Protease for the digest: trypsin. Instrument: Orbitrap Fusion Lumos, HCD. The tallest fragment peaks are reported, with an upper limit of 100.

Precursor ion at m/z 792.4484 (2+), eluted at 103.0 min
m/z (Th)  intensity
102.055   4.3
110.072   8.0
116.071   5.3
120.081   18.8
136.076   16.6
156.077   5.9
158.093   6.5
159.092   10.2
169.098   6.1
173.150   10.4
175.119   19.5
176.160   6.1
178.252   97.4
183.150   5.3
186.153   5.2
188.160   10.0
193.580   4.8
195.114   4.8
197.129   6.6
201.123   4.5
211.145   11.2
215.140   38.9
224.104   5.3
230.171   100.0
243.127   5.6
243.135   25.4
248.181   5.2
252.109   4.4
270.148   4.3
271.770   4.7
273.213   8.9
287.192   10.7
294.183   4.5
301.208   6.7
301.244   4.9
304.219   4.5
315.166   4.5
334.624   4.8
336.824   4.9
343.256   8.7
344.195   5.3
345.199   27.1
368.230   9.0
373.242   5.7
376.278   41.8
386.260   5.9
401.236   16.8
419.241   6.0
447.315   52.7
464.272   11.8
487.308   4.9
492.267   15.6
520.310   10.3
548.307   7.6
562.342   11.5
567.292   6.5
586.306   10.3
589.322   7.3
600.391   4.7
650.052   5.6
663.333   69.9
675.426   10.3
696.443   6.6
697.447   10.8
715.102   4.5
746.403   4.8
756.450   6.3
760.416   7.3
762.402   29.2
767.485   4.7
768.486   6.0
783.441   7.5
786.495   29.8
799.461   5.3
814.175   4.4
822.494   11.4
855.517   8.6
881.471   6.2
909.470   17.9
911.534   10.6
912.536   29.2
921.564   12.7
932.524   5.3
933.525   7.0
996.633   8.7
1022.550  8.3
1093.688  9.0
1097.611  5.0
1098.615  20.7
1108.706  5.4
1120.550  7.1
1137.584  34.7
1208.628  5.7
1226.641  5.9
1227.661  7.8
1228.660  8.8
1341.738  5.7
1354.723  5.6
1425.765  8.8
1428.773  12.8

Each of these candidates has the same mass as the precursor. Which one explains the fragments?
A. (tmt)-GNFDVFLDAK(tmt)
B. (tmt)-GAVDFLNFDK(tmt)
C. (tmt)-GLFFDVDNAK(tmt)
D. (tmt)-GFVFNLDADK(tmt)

(tmt)-GNFDVFLDAK(tmt), choice A. Count of matched b and y ions: 15 for A, 4 for B, 5 for C and 5 for D.

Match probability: 99%
Annotated peaks:
mz,ion
120.081,immonium F
230.171,tag ion
287.192,b1
373.242,a2
376.278,y1
401.236,b2
447.315,y2
520.310,a3
548.307,b3
562.342,y3
663.333,b4
675.426,y4
762.402,b5
783.441,precursor-H2O^2
822.494,y5
881.471,a6
909.470,b6
921.564,y6
1022.550,b7
1120.550,b8-NH3
1137.584,b8
1208.628,b9
Looks chimeric with: (tmt)-DFPPLPAEIK(tmt), charge 2, m/z 792.98; its peaks: b2 492.267, b3 589.322, y5 786.495, b5 799.461, y7 996.633, y8 1093.688